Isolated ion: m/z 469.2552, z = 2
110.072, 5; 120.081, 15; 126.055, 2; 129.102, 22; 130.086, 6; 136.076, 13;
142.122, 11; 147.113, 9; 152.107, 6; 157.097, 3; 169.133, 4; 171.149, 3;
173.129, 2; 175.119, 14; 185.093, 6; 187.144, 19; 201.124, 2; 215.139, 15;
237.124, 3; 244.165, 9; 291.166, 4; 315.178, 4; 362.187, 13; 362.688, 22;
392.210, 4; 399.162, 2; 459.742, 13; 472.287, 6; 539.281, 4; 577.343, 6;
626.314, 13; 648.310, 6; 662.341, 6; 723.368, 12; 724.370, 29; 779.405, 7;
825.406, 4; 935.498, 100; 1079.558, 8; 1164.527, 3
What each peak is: {"y_1": 147.113, "y_3": 291.166, "y_4": 392.210, "y_5": 539.281, "y_6": 626.314, "y_7": 723.368, "y_7^2": 362.187, "b_2": 215.139, "y_1-18": 129.102, "y_1-17": 130.086, "a_2": 187.144, "Imm-F": 120.081}
ID: LTPSFTSGK, probability 99%
PTMs: none
Theoretical neutral mass: 936.4916 Da
Precursor mass error: +4.5 ppm
Matched intensity: 31%
Bond coverage: 6 of 8
Precursor neutral mass: 936.496 Da

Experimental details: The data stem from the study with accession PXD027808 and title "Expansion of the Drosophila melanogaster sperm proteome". Species of origin: Drosophila melanogaster. The sample: strain: w1118; material: sperm from seminal vesicles; time: 7 days old; medium: cornmeal medium. Cleaved with trypsin. MS instrument: Q Exactive.